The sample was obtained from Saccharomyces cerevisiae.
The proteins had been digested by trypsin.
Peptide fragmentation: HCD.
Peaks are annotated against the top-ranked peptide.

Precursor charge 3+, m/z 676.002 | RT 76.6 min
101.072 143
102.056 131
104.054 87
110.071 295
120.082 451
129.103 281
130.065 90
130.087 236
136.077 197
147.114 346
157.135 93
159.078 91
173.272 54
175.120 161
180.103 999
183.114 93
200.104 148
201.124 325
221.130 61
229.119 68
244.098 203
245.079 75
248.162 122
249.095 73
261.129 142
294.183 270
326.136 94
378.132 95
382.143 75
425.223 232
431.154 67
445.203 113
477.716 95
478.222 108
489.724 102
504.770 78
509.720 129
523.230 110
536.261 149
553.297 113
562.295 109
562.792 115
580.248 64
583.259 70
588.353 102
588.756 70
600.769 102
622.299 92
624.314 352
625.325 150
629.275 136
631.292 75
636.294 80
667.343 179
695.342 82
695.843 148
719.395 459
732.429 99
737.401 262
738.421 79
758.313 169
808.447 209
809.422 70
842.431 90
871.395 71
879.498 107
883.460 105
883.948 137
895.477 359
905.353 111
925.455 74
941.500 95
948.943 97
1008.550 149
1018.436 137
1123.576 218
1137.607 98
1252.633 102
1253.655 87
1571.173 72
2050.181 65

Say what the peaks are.
y1 +K at 147.11; y2 +F at 294.18; y3 +M at 425.22; y5 +AQ at 624.31; y6 +I at 737.40; y7 +A at 808.45; y8 +S at 895.48; y9 +I at 1008.55; y10 +E at 1137.61; y11 +D at 1252.63; y12++ +H at 695.34; b2 +IM(ox) at 261.13; b7++ at 445.20; b8 +E at 1018.44; b8++ at 509.72; y1-H2O at 129.10; y1-NH3 at 130.09; y4-NH3 at 536.26; b7-H2O at 871.40; b10-H2O++ at 600.77; b11-H2O++ at 636.29; Q immonium at 101.07; E immonium at 102.06; M immonium at 104.05; H immonium at 110.07; F immonium at 120.08

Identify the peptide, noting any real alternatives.
#1 IM(ox)TFQHDEISAIAQMFK: 99%

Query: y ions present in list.
y1, y2, y3, y5, y6, y7, y8, y9, y10, y11 and y12.